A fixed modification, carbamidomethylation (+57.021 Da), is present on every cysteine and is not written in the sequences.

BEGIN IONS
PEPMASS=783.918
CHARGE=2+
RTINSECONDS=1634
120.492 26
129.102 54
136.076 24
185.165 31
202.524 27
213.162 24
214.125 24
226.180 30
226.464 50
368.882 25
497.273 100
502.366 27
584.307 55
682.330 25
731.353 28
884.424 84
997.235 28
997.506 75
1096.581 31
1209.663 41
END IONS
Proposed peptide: GNSVLVITTGPHTDR, 90%
Modifications: none | Elemental formula: C66H111N21O23 | Theoretical neutral mass: 1565.8162 Da | Backbone bonds with an ion: 5 of 14 | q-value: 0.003 | Neutral mass: 1565.821 Da
What each peak is: 682.330 (y6), 884.424 (y8), 997.506 (y9), 1096.581 (y10), 1209.663 (y11)

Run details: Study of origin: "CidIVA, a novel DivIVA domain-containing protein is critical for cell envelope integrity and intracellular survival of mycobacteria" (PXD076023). Conditions of this sample: organism: Mycobacterium smegmatis; material: cell lysate immunoprecipitate; treatment: anti-FLAG pull-down; time: 12 h growth. Digestion protease: trypsin. Which instrument and fragmentation? orbitrap and HCD.